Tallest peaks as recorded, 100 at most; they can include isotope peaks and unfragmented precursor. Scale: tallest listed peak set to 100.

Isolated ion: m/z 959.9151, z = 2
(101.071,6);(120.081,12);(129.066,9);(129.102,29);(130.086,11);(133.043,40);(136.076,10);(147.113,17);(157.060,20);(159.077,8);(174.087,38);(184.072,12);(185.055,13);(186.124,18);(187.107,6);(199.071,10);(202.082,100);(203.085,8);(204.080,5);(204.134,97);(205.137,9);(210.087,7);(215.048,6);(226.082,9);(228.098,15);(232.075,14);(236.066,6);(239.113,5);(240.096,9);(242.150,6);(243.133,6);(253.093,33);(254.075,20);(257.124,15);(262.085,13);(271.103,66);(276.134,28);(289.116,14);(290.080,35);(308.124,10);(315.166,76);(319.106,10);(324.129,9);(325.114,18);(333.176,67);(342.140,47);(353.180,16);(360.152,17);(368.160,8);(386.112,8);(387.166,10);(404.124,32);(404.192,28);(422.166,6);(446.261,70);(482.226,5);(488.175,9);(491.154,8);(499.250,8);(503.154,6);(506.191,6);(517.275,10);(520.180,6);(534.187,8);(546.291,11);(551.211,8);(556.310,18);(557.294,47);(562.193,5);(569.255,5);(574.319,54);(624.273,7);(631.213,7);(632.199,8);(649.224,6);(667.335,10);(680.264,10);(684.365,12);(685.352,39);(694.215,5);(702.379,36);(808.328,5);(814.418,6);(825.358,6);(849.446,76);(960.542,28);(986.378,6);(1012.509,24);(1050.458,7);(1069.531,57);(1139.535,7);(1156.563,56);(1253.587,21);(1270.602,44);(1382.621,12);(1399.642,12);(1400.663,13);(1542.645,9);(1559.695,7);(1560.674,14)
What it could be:
1) NSSAC(+57.02)ENSGYFQQLEGK - 0.99
Mods: carbamidomethylation on C5
Theoretical neutral mass: 1917.8163 Da
Matched intensity: 81%
Bonds covered: 15 of 16
Fragment assignments: Imm-Q at 101.071, Imm-F at 120.081, y1-18 at 129.102, y1-17 at 130.086, Imm-C(cam) at 133.043, Imm-Y at 136.076, y1 at 147.113, SA internal at 159.077, a2 at 174.087, b2-18 at 184.072, b2-17 at 185.055, y2-18 at 186.124, y2-17 at 187.107, b2 at 202.082, b2 isotope at 203.085, AC(+57.02)-28 internal at 204.080, y2 at 204.134, y2 isotope at 205.137, AC(+57.02) internal at 232.075, QL internal at 242.150, LE internal at 243.133, QQ internal at 257.124, C(+57.02)E-28 internal at 262.085, b3-18 at 271.103, FQ internal at 276.134, b3 at 289.116, C(+57.02)E internal at 290.080, SGY internal at 308.124, y3-18 at 315.166, SAC(+57.02) internal at 319.106, y3 at 333.176, b4-18 at 342.140, b4 at 360.152, GYF internal at 368.160, C(+57.02)EN-18 internal at 386.112, C(+57.02)EN internal at 404.124, FQQ internal at 404.192, NSGY internal at 422.166, y4 at 446.261, C(+57.02)ENS internal at 491.154, QQLE internal at 499.250, b5-17 at 503.154, FQQL internal at 517.275, b5 at 520.180, y5-18 at 556.310, y5-17 at 557.294, y5 at 574.319, b6-18 at 631.213, b6-17 at 632.199, b6 at 649.224, y6-18 at 684.365, y6-17 at 685.352, y6 at 702.379, y7 at 849.446, y8 at 1012.509, y9 at 1069.531, y10-17 at 1139.535, y10 at 1156.563, y11-17 at 1253.587, y11 at 1270.602, y12-17 at 1382.621, y12 at 1399.642, y13-17 at 1542.645

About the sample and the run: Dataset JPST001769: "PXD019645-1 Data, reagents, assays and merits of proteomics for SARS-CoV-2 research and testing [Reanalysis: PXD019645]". Protein cleavage by trypsin. Spectra from Orbitrap Fusion Lumos.